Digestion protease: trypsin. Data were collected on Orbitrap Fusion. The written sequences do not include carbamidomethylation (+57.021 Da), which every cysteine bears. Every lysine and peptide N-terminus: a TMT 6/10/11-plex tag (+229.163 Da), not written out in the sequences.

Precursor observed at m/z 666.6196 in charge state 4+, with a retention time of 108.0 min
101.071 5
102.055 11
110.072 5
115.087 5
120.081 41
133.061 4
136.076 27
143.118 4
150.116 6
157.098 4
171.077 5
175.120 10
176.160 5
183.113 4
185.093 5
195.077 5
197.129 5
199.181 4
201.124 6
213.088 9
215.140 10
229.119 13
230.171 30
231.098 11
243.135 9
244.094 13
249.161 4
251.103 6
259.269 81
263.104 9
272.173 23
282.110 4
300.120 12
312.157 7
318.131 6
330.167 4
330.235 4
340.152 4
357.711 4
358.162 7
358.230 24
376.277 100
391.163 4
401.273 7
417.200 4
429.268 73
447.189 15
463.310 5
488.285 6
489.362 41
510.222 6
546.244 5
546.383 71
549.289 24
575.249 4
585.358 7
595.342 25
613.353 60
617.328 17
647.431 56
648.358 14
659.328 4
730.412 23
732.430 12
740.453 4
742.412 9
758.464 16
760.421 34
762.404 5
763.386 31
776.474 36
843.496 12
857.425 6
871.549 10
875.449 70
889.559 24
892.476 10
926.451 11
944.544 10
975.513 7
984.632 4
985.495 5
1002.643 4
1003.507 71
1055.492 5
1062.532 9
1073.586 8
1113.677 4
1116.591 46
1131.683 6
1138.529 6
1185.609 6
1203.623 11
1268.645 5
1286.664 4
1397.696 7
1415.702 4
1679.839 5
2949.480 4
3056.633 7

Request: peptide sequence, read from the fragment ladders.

With a charge of 4+, the precursor at m/z 666.6196 amounts to 2662.449 Da as a neutral molecule.

y series | from C-terminus | start H2O + H+ (19.018):
y1 376.277: +357.259 = K(+229.16)
y2 489.362: +113.085 = L/I
y3 546.383: +57.021 = G
y4 647.431: +101.048 = T
y5 776.474: +129.043 = E
y6 889.559: +113.085 = L/I
y7 1002.643: +113.084 = L/I
y8 1131.683: +129.040 = E
From the last y ion up to MH+: 1531.77 = residues not identified by this step

From the N-terminus, the b series, with one proton (1.007) as its origin:
b1 358.230: +357.223 = Q with the terminal +229.16
b2 429.268: +71.038 = A
b4 613.353: +184.085 = a gap that may be P + S (this step gives no order)
b5 760.421: +147.068 = F
b6 875.449: +115.028 = D
b7 1003.507: +128.058 = Q
b8 1116.591: +113.084 = L/I
b9 1203.623: +87.032 = S

b 1203.623 plus y 1131.683 differs from the neutral mass plus two protons by 329.16 = residues not identified by this step

Combined: QA<184.085>FDQLS<329.16>ELLETGLK. These steps give only the mass of each gap. Leu and Ile weigh the same, so both are written L.

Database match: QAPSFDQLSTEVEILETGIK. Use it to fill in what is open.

Gap 184.085 -> PS (184.085)
Gap 329.16 -> TEV (329.159)
The whole peptide comes to 2662.447 Da, against 2662.449 measured.

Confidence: 0.99
Matched peaks: immonium Q 101.071 | immonium E 102.055 | immonium F 120.081 | internal PS-CO 157.098 | internal LS-H2O 183.113 | internal PS 185.093 | internal LS 201.124 | internal TE-H2O 213.088 | internal EI-CO 215.140 | internal EV 229.119 | whole tag 230.171 | internal TE 231.098 | internal EI 243.135 | internal DQ 244.094 | internal FD 263.104 | internal STE-H2O 300.120 | internal TEV-H2O 312.157 | internal STE 318.131 | internal TEV 330.167 | a1 330.235 | internal EVE-H2O 340.152 | internal EVE 358.162 | b1 358.230 | y1 376.277 | internal FDQ 391.163 | a2 401.273 | internal STEV 417.200 | b2 429.268 | internal PSFD 447.189 | y2 489.362 | y3 546.383 | internal PSFDQ 575.249 | a4 585.358 | b4-H2O 595.342 | b4 613.353 | y4 647.431 | a5 732.430 | b5-H2O 742.412 | y5-H2O 758.464 | b5 760.421 | y5 776.474 | y6-H2O 871.549 | b6 875.449 | y6 889.559 | a7 975.513 | y7-H2O 984.632 | b7-H2O 985.495 | y7 1002.643 | b7 1003.507 | y8-H2O 1113.677 | b8 1116.591 | y8 1131.683 | b9-H2O 1185.609 | b9 1203.623 | b10-H2O 1286.664 | b11-H2O 1415.702